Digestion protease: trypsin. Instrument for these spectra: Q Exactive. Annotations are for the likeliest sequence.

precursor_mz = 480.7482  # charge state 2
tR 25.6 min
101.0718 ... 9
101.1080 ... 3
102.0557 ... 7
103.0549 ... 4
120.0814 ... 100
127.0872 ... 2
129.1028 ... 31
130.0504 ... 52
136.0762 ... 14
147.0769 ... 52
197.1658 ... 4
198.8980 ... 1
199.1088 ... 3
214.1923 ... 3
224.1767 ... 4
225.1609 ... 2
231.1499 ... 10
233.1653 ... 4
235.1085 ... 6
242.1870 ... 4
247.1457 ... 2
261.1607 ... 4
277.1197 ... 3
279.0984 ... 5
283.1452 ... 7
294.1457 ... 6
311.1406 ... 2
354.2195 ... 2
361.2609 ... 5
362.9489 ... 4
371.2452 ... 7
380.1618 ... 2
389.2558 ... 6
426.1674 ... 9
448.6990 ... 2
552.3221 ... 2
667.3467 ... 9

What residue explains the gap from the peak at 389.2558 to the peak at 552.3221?
The gap comes to 163.0663. The residue that fits is tyrosine (Y), residue mass 163.0633.

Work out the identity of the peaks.
147.0769 [y1 +Q] | 294.1457 [y2 +F] | 242.1870 [b2 +KL] | 389.2558 [b3 +F] | 552.3221 [b4 +Y] | 667.3467 [b5 +D] | 130.0504 [y1-NH3] | 277.1197 [y2-NH3] | 224.1767 [b2-H2O] | 225.1609 [b2-NH3] | 371.2452 [b3-H2O] | 101.1080 [a1] | 214.1923 [a2] | 361.2609 [a3] | 233.1653 [internal LF-CO] | 261.1607 [internal LF] | 279.0984 [internal YD] | 283.1452 [internal FY-CO] | 311.1406 [internal FY] | 426.1674 [internal FYD] | 101.0718 [imm. Q] | 120.0814 [imm. F] | 136.0762 [imm. Y]

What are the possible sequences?
KLFYDFQ
Probability correct: 0.99

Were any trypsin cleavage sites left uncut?
1 (after K1).

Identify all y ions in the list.
y1 and y2.

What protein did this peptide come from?
Tryptophan--tRNA ligase, cytoplasmic (WARS1, A0A9L0R368), residues 460 to 466.

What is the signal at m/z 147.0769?
The ion observed at m/z 147.0769 is y1. It represents the last residue (Q), charge 1+.